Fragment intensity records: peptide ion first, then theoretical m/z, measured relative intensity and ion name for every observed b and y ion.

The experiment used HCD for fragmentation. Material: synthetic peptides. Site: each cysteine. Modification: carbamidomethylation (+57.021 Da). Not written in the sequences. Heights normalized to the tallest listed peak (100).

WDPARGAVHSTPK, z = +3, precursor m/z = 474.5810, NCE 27
147.113 2 y1
244.166 10 y2
285.156 2 y5(2+)
302.114 9 b2
345.213 1 y3
432.245 2 y4
495.749 1 b9(2+)
512.288 1 y10(2+)
560.815 100 y11(2+)
569.304 2 y5
618.328 24 y12(2+)

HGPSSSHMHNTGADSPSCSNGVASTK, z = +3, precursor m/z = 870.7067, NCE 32
195.088 100 b2
248.160 19 y2
335.193 40 y3
406.230 47 y4
479.701 22 b9(2+)
536.723 50 b10(2+)
554.259 14 y11(2+)
562.320 21 y6
615.757 37 b12(2+)
651.276 20 b13(2+)
690.295 24 b7
708.789 43 b14(2+)
752.305 36 b15(2+)
821.336 49 b8
844.348 14 b17(2+)
895.392 21 y18(2+)
923.425 17 y9
1010.457 15 y10
1072.438 15 b10
1107.510 53 y11
1194.542 55 y12
1309.569 18 y13
1538.675 26 y16

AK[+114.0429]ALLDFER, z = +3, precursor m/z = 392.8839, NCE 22
175.119 5 y1
226.119 10 y3(2+)
249.655 4 b4(2+)
283.632 7 y4(2+)
304.162 16 y2
306.197 2 b5(2+)
314.182 7 b2
340.174 7 y5(2+)
363.711 3 b6(2+)
385.219 17 b3
437.245 3 b7(2+)
451.230 48 y3
498.303 65 b4
553.304 2 y8(2+)
566.257 100 y4
611.388 10 b5
679.341 34 y5
726.414 6 b6
792.425 2 y6
863.462 1 y7

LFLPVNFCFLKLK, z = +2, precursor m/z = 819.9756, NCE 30
147.113 8 y1
260.197 10 y2
261.160 100 b2
374.244 7 b3
388.292 9 y3
501.376 3 y4
633.357 69 y10(2+)
648.444 5 y5
689.899 28 y11(2+)
808.475 4 y6
955.543 6 y7
991.507 4 b8
1069.586 23 y8
1168.655 9 y9
1265.708 70 y10
1378.792 9 y11

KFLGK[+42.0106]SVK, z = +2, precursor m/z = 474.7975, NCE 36
147.113 56 y1
246.181 20 y2
276.171 12 b2
333.213 51 y3
389.255 10 b3
446.276 5 b4
503.319 20 y4
560.340 78 y5
616.382 7 b5
673.424 100 y6
703.414 7 b6
802.482 7 b7
820.493 71 y7

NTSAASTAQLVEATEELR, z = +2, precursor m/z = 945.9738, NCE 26
175.119 9 y1
216.098 27 b2
288.203 9 y2
374.167 10 b4
417.246 5 y3
445.204 18 b5
546.288 12 y4
647.336 13 y5
704.321 8 b8
718.373 28 y6
847.416 54 y7
946.484 100 y8
1059.568 34 y9
1187.627 40 y10
1258.664 37 y11
1359.711 44 y12
1446.743 47 y13
1517.781 18 y14
1588.818 8 y15

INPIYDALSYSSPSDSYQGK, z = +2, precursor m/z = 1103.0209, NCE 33
204.134 18 y2
228.134 56 b2
325.187 42 b3
332.193 17 y3
438.271 7 b4
495.256 17 y4
582.288 29 y5
697.315 8 y6
787.398 18 b7
881.400 100 y8
968.432 38 y9
1055.464 62 y10
1218.527 39 y11
1305.559 64 y12
1418.643 16 y13
1767.771 7 y16

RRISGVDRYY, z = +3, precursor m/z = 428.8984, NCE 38
157.108 17 b2(2+)
182.081 19 y1
257.166 2 b4(2+)
285.677 8 b5(2+)
313.210 6 b2
335.211 9 b6(2+)
345.145 8 y2
392.725 100 b7(2+)
426.294 1 b3
470.775 1 b8(2+)
501.246 25 y3
564.793 2 y9(2+)
616.273 42 y4
715.341 8 y5
772.362 14 y6
784.442 4 b7
859.394 10 y7
972.479 4 y8